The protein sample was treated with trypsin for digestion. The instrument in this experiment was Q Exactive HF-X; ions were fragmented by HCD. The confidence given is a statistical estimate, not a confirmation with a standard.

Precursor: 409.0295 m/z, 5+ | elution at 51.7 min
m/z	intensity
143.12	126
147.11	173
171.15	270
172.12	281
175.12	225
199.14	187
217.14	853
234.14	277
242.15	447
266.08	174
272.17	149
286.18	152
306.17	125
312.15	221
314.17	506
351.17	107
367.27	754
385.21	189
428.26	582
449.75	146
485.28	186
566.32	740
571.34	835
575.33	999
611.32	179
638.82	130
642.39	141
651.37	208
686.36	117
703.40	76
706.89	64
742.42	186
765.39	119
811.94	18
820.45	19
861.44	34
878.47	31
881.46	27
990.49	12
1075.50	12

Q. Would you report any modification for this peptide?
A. No modifications to list.

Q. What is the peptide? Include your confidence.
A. VVDALNQGLPRIPYRDSK (high)

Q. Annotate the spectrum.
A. [(147.11, "y1"), (171.15, "a2"), (199.14, "b2"), (234.14, "y2"), (286.18, "a3"), (314.17, "b3"), (385.21, "b4"), (566.32, "y9 2+"), (651.37, "y11 2+"), (706.89, "y12-NH3 2+"), (765.39, "y6"), (820.45, "y14-NH3 2+"), (861.44, "y7-NH3"), (878.47, "y7")]

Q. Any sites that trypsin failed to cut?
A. 2 left uncut: after R11 and R15.

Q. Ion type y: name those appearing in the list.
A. y1, y2, y6, y7, y9 and y11.

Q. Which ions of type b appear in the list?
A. b2, b3 and b4.

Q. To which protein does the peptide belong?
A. Kinesin-like protein KIF22 (Kif22, Q3V300), residues 302 to 319.